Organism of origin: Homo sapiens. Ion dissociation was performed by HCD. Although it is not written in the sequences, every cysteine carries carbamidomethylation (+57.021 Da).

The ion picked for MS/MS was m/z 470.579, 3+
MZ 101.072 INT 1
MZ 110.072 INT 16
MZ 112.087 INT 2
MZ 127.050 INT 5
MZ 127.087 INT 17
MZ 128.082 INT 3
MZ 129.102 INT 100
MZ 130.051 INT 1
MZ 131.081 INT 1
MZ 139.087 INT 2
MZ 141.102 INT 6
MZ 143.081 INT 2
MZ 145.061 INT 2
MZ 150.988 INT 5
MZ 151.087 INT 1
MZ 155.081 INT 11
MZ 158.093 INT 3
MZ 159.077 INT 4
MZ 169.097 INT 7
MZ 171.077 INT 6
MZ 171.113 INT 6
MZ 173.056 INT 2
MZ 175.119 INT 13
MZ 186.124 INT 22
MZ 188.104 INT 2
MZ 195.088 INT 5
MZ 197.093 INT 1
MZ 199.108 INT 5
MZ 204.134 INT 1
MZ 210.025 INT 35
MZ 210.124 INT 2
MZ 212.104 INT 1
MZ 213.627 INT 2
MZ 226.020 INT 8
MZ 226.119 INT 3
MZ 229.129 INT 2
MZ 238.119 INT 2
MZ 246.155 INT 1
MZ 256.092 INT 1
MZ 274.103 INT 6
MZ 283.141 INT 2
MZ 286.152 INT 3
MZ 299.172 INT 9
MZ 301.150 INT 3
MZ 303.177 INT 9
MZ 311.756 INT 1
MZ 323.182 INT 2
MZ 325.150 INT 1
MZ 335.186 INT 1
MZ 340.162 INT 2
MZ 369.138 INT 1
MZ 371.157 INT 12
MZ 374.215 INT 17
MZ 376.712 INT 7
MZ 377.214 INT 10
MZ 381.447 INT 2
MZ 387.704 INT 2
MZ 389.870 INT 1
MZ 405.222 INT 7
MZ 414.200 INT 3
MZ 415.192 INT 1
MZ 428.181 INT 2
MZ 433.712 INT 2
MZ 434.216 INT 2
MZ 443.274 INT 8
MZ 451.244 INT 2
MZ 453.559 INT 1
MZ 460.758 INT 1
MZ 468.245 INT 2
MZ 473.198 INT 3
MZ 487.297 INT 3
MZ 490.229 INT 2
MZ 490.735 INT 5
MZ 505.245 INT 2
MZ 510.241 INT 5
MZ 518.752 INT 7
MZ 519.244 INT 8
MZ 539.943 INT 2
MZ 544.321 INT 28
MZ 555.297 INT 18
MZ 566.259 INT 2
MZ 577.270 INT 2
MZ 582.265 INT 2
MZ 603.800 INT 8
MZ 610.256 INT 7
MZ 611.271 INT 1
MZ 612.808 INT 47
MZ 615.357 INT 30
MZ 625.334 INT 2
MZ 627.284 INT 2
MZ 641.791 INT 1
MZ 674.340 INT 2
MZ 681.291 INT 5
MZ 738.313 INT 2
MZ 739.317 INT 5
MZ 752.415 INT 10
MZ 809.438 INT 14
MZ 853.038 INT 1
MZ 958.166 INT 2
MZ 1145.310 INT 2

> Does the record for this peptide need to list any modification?
The answer is yes: deamidation on N3.

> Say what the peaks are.
- 175.119: y1
- 246.155: y2
- 303.177: y3
- 374.215: y4
- 487.297: y5
- 544.321: y6
- 615.357: y7
- 752.415: y8
- 376.712: y8^2
- 809.438: y9
- 405.222: y9^2
- 555.297: y12^2
- 612.808: y13^2
- 186.124: b2
- 301.150: b3
- 473.198: b5
- 433.712: b9^2
- 158.093: y1-NH3
- 229.129: y2-NH3
- 286.152: y3-NH3
- 460.758: y10-NH3^2
- 603.800: y13-H2O^2
- 169.097: b2-NH3
- 283.141: b3-H2O
- 340.162: b4-H2O
- 171.077: b4-NH3^2
- 145.061: int N[+0.9840]G-CO
- 171.113: int GL
- 173.056: int N[+0.9840]G
- 195.088: int GH
- 299.172: int GLAG
- 323.182: int KGH
- 110.072: immonium H
- 112.087: immonium R-NH3
- 434.216: b9^2 isotope

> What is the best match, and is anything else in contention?
GKN[+0.9840]GDKGHAGLAGAR 0.99

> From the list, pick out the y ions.
y1, y2, y3, y4, y5, y6, y7, y8, y9, y12 and y13.

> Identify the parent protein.
Collagen alpha-2(I) chain (COL1A2, P08123), residues 505 to 519.

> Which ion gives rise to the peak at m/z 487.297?
m/z 487.297 is labelled y5, which refers to the last 5 residues (LAGAR), charge 1+.

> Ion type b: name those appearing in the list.
b2, b3, b5 and b9.